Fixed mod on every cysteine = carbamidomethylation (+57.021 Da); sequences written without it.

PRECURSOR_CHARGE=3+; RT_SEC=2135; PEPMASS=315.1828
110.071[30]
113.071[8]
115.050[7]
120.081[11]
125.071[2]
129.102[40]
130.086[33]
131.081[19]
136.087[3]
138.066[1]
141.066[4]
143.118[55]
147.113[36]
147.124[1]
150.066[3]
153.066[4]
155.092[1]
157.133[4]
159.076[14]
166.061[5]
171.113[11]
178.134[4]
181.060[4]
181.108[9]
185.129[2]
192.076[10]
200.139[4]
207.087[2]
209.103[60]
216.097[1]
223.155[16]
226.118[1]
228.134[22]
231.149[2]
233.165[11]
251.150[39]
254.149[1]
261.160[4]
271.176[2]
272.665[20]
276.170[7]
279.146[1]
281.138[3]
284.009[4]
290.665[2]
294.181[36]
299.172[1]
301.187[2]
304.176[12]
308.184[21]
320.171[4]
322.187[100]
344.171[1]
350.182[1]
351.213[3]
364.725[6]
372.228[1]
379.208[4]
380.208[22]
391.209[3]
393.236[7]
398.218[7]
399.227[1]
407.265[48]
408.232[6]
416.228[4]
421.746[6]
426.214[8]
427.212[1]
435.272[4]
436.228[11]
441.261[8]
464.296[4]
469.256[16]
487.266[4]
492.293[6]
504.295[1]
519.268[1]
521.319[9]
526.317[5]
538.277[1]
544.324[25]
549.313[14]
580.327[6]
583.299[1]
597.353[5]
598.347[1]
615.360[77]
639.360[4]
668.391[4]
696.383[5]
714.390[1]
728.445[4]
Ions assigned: 147.11 (y1 +K) | 294.18 (y2 +F) | 407.27 (y3 +L) | 544.32 (y4 +H) | 272.67 (y4 2+) | 615.36 (y5 +A) | 308.18 (y5 2+) | 728.45 (y6 +I) | 364.73 (y6 2+) | 393.24 (y7 2+ +G) | 421.75 (y8 2+ +G) | 159.08 (b2 +TG) | 216.10 (b3 +G) | 129.10 (y1-H2O) | 130.09 (y1-NH3) | 276.17 (y2-H2O) | 141.07 (b2-H2O) | 519.27 (b6-H2O) | 131.08 (a2) | 228.13 (int(GGI)) | 299.17 (int(GGIA)) | 322.19 (int(IAH)) | 379.21 (int(GIAH)) | 398.22 (int(HLF)) | 435.27 (int(IAHL)) | 469.26 (int(AHLF)) | 110.07 (imm H) | 120.08 (imm F)
Best match: TGGIAHLFK (99%)
Elemental formula: C44H70N12O11
Calculated mass: 942.5287 Da
Precursor error: -2.3 ppm
From protein: Dihydrolipoyl dehydrogenase, mitochondrial (DLD, P09622)
Location: 135-143
Protein's organism: Homo sapiens
Precursor neutral mass: 942.527 Da

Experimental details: The sample was obtained from Homo sapiens. Tandem mass spectra were obtained by HCD.